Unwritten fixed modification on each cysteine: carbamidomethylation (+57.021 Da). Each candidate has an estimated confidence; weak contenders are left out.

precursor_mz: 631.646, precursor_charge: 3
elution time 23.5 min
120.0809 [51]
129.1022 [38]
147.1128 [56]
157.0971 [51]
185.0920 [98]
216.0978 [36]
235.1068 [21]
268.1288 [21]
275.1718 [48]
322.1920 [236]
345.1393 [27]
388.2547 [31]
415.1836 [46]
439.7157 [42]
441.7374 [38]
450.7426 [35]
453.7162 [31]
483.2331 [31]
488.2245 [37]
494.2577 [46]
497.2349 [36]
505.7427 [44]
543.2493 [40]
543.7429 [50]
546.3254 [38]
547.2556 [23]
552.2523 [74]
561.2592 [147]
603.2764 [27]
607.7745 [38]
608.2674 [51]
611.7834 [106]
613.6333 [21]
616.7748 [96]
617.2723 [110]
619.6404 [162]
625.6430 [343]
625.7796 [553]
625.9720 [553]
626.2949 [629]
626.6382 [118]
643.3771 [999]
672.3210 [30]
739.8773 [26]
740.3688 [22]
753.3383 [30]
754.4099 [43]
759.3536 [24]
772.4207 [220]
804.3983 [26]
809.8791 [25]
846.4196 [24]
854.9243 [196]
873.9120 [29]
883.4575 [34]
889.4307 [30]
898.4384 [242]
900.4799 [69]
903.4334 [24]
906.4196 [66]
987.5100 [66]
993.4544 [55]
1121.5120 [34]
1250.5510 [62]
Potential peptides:
- PSTEKESFSQEPSALQK (high)
Mods: none
Chemical formula: C81H129N21O31
Matched intensity: 78%
Ions assigned: 120.0809 [immonium F]; 129.1022 [y1-H2O+]; 147.1128 [y1+]; 157.0971 [a2+]; 185.0920 [b2+]; 216.0978 [internal SQ]; 235.1068 [internal SF]; 268.1288 [b3-H2O+]; 275.1718 [y2+]; 322.1920 [y6++]; 345.1393 [internal SQE]; 388.2547 [y3+]; 415.1836 [b4+]; 441.7374 [y8-H2O++]; 450.7426 [y8++]; 453.7162 [b8++]; 488.2245 [b9-H2O++]; 494.2577 [y9++]; 497.2349 [b9++]; 546.3254 [y5+]; 552.2523 [b10-H2O++]; 561.2592 [b10++]; 616.7748 [b11-H2O++]; 617.2723 [b11-NH3++]; 625.6430 [parent-H2O+++]; 625.7796 [b11++]; 625.9720 [parent-NH3+++]; 643.3771 [y6+]; 672.3210 [b6+]; 739.8773 [y13++]; 753.3383 [b14++]; 754.4099 [y7-H2O+]; 759.3536 [b7+]; 772.4207 [y7+]; 804.3983 [y14++]; 809.8791 [b15++]; 854.9243 [y15++]; 873.9120 [b16++]; 883.4575 [y8-NH3+]; 889.4307 [y16-H2O++]; 898.4384 [y16++]; 900.4799 [y8+]; 906.4196 [b8+]; 987.5100 [y9+]; 993.4544 [b9+]; 1121.5120 [b10+]; 1250.5510 [b11+]

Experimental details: Experimental condition: run type: standard. The method of fragmentation was HCD. Material: synthetic peptides.